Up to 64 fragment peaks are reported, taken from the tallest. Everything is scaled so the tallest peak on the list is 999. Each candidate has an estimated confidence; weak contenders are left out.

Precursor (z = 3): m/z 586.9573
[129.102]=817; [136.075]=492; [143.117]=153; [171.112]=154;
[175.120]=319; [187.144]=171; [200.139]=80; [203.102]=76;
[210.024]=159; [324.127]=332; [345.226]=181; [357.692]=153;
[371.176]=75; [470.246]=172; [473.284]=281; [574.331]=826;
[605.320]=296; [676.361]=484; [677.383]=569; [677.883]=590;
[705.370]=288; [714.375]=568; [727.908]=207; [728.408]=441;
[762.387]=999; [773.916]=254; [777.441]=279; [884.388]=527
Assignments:
* 175.120 = y1
* 345.226 = y3
* 473.284 = y4
* 574.331 = y5
* 705.370 = y6
* 762.387 = y7
* 371.176 = b3
* 470.246 = b4
* 884.388 = b9
Potential peptides: {"C(pyrocam)KVVGEGGNLGMTQLGR": "70%"}
Measured neutral mass: 1757.850 Da

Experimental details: The biological material was derived from Pseudomonas putida KT2440. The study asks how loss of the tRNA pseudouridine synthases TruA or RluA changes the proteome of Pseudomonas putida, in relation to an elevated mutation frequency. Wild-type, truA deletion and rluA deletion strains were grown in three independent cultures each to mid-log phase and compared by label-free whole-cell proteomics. The sample: strain: PaW85 (KT2440 isogenic); material: whole cells; genotype: rluA deletion; medium: M9 glucose + casamino acids; time: mid-log phase. Protease used: trypsin. Run on LTQ Orbitrap XL.